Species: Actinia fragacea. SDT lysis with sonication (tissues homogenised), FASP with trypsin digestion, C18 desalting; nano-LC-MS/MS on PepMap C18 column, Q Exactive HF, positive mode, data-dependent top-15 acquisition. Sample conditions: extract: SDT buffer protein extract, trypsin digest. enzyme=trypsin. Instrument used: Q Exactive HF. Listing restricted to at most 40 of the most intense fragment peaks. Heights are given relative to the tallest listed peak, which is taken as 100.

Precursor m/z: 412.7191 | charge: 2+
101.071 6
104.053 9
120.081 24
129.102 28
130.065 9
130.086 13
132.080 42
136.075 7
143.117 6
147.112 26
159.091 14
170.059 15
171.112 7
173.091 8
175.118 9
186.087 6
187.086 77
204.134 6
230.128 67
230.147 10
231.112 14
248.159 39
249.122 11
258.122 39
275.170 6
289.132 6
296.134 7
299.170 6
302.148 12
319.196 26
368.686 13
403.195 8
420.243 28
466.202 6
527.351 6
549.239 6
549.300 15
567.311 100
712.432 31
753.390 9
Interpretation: AWFTATK (confident)
Modifications: none | Monoisotopic mass: 823.4228 Da | Intensity explained: 63% | Bond coverage: 6 of 6 | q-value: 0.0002 | Protein match: CD109 antigen (LOC116299474, A0A6P8I7L3) | Location: 440-446 | Order taken from the database: none
Labelled peaks:
  120.081 imm(F)
  129.102 y1-18
  130.086 y1-17
  147.112 y1
  159.091 imm(W)
  173.091 int TA
  230.128 a2
  230.147 y2-18
  231.112 int FT-18
  248.159 y2
  249.122 int FT
  258.122 b2
  319.196 y3
  368.686 y6-17(2+)
  420.243 y4
  549.300 y5-18
  567.311 y5
  753.390 y6